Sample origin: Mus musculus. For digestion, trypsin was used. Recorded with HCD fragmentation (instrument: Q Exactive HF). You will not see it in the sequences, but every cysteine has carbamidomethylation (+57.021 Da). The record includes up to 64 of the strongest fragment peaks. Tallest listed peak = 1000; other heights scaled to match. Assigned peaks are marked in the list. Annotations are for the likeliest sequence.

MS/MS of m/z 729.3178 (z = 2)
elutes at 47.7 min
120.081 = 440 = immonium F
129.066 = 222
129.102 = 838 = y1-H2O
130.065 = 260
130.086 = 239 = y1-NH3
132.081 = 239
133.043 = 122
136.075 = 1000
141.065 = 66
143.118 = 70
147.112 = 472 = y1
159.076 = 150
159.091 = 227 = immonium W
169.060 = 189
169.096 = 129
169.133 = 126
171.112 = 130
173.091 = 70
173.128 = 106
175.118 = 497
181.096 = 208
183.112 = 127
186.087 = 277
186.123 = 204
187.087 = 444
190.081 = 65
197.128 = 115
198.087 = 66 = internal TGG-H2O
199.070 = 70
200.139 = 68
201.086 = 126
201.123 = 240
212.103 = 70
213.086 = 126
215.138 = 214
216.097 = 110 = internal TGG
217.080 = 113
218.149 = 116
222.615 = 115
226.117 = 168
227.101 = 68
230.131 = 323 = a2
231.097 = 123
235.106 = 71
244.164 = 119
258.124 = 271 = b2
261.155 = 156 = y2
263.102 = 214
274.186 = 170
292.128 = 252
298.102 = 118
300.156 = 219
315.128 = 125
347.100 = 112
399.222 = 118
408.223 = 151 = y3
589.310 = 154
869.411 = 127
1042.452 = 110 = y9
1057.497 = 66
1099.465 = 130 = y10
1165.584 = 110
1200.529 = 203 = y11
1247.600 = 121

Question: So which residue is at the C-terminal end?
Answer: Lysine, symbol K.

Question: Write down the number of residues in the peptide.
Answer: The peptide has 13 residues.

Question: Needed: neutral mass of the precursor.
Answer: Neutral mass: 1456.621 Da; formula: (m/z − 1.00728) × 2.

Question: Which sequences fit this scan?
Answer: AWTGGTESEMFNK
Probability: 99%

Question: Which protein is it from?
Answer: DNA polymerase subunit gamma-1 (Polg, P54099), residues 1027 to 1039.

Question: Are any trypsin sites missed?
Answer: No missed sites.

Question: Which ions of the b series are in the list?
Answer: b2.

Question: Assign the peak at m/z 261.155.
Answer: Peak at m/z 261.155, assigned y2: the last 2 residues (NK), charge 1+.